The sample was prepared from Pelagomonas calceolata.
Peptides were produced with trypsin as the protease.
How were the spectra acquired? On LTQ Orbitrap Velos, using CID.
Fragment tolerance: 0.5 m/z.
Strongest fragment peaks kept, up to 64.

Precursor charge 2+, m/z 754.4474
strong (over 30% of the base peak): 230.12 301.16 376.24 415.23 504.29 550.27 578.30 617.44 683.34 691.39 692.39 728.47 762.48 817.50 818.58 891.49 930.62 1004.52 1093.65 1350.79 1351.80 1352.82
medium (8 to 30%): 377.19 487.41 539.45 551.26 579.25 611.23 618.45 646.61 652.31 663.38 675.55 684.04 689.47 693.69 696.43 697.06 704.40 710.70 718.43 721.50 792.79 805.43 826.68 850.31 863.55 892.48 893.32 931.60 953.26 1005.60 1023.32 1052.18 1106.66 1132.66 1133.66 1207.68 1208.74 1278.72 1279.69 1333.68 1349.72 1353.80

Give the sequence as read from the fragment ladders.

The precursor sits at m/z 754.4474 with charge 2+, so the neutral mass is 1506.880 Da.

y series, read from the C-terminus, starting from water plus a proton (19.018):
y1 376.24: +357.22 = K(+229.16)
y2 504.29: +128.05 = Q
y3 617.44: +113.15 = L/I
y5 817.50: +200.06 = a gap, perhaps A + E, or L/I + S, or T + V
y6 930.62: +113.12 = L/I
y7 1093.65: +163.03 = Y
y8 1207.68: +114.03 = N
MH+ exceeds the last y ion by 300.21, corresponding to A with the terminal +229.16

The b ions, taken from the N-terminus, build up from a proton (1.007):
b1 301.16: +300.15 = A with the terminal +229.16
b2 415.23: +114.07 = N
b3 578.30: +163.07 = Y
b4 691.39: +113.09 = L/I
b5 762.48: +71.09 = A
b6 891.49: +129.01 = E
b7 1004.52: +113.03 = L/I
b8 1132.66: +128.14 = Q
What is left from the last b ion to MH+ less water: 357.22 = K(+229.16)

Match: (+229.16)-ANYLAELQK(+229.16), calculated mass 1506.881 Da. The steps do not tell L from I, so the letters chosen there are not shown by the ladders.

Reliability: 99%
Assignments:
b1: 301.16
y1: 376.24
y1 isotope: 377.19
b2: 415.23
y2: 504.29
a3: 550.27
b3: 578.30
b3 isotope: 579.25
y3: 617.44
y3 isotope: 618.45
a4: 663.38
b4: 691.39
b4 isotope: 692.39
b5: 762.48
y5: 817.50
y5 isotope: 818.58
b6: 891.49
b6 isotope: 892.48
y6: 930.62
y6 isotope: 931.60
b7: 1004.52
b7 isotope: 1005.60
y7: 1093.65
b8: 1132.66
y8: 1207.68
y8 isotope: 1208.74